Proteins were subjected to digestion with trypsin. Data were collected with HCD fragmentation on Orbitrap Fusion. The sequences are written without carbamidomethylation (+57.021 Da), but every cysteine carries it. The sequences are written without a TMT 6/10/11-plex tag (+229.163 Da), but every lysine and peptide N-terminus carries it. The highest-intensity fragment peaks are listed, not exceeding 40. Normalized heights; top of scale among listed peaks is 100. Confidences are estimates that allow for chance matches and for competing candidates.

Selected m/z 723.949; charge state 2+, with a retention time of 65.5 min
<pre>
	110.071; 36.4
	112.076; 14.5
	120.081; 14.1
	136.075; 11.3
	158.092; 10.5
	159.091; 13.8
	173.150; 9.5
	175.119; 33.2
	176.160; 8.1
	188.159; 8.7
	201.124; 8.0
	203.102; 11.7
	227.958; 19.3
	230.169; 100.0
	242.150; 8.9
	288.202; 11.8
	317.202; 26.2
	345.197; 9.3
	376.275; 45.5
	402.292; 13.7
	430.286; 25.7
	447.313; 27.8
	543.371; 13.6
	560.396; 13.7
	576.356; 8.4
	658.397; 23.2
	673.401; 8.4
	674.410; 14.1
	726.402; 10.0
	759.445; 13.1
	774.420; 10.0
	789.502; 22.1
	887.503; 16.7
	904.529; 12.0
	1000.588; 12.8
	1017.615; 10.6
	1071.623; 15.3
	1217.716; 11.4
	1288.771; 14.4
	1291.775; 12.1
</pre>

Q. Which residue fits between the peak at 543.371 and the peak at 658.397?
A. The gap is 115.026, which matches aspartate (D), residue mass 115.027.

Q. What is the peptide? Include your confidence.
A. SILDTQLAK
Posterior probability: 99%

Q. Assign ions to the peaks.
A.
| m/z | ion |
|---|---|
| 230.169 | tag ion |
| 242.150 | int. QL |
| 317.202 | b1 |
| 376.275 | y1 |
| 402.292 | a2 |
| 430.286 | b2 |
| 447.313 | y2 |
| 543.371 | b3 |
| 560.396 | y3 |
| 658.397 | b4 |
| 759.445 | b5 |
| 789.502 | y5 |
| 887.503 | b6 |
| 904.529 | y6 |
| 1000.588 | b7 |
| 1017.615 | y7 |
| 1071.623 | b8 |

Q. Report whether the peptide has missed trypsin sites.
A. No missed sites.

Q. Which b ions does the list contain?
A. b1, b2, b3, b4, b5, b6, b7 and b8.

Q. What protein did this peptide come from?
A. Fatty acid synthase (FASN1, B7Z001), residues 749 to 757 (other genes whose proteins hold it: 1).

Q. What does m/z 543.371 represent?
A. The ion at m/z 543.371 is b3, corresponding to the first 3 residues (SIL), charge 1+.